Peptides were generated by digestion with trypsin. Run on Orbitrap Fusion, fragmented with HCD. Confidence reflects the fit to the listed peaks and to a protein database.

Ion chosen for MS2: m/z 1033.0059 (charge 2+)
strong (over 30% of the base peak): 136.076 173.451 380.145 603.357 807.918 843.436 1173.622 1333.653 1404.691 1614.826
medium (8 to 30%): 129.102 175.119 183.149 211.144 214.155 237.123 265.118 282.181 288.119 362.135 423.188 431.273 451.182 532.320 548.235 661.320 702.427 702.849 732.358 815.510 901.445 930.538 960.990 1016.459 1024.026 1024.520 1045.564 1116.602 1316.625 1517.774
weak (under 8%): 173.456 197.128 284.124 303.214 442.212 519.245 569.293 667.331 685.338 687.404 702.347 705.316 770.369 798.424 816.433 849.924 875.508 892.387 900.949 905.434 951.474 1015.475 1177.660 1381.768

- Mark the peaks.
  175.119: y1 +R | 303.214: y2 +K | 431.273: y3 +Q | 532.320: y4 +T | 603.357: y5 +A | 702.427: y6 +V | 815.510: y7 +L | 930.538: y8 +D | 1045.564: y9 +D | 1116.602: y10 +A | 1173.622: y11 +G | 1333.653: y12 +C(cam) | 667.331: y12++ | 1404.691: y13 +A | 702.849: y13++ | 1517.774: y14 +I | 1614.826: y15 +P | 807.918: y15++ | 843.436: y16++ +A | 900.949: y17++ +D | 951.474: y18++ +T | 265.118: b2 +YT | 380.145: b3 +D | 451.182: b4 +A | 548.235: b5 +P | 661.320: b6 +I | 732.358: b7 +A | 892.387: b8 +C(cam) | 1316.625: y12-NH3 | 362.135: b3-H2O | 237.123: a2 | 423.188: a4 | 183.149: internal PI-CO | 211.144: internal PI | 282.181: internal API | 284.124: internal DAP | 288.119: internal TDA | 442.212: internal PIAC(cam) | 136.076: imm Y | 901.445: y17++ isotope

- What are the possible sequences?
  YTDAPIAC(cam)GADDLVATQKR (confidence 99%)

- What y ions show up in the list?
  y1, y2, y3, y4, y5, y6, y7, y8, y9, y10, y11, y12, y13, y14, y15, y16, y17 and y18.

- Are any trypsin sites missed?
  1, C-terminal to K18.